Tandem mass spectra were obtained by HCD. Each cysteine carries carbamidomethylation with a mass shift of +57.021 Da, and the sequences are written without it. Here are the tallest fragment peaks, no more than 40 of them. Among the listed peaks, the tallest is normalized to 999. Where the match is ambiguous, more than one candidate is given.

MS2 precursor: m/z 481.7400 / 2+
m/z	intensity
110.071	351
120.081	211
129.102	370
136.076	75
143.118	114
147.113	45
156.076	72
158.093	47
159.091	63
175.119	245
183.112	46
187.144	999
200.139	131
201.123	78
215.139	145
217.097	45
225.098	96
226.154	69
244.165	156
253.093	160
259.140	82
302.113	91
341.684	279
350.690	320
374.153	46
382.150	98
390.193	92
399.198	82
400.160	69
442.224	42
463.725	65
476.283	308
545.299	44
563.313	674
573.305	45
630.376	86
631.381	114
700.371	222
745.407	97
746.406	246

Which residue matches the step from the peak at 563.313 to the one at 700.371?
The separation is 137.058, consistent with histidine (H) at residue mass 137.059.

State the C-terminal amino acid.
Residue: arginine (R).

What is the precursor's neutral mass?
The neutral mass is 961.465 Da, from (m/z − 1.00728) × 2.

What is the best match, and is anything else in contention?
FDHSSLTR
Est. probability: 0.90

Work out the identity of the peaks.
175.119 (y1), 476.283 (y4), 563.313 (y5), 700.371 (y6), 350.690 (y6 2+), 400.160 (b3), 158.093 (y1-NH3), 259.140 (y2-NH3), 545.299 (y5-H2O), 341.684 (y6-H2O 2+), 399.198 (y7-H2O 2+), 382.150 (b3-H2O), 183.112 (SL-H2O internal), 187.144 (LT-CO internal), 201.123 (SL internal), 215.139 (LT internal), 225.098 (HS internal), 253.093 (DH internal), 110.071 (Imm-H), 120.081 (Imm-F)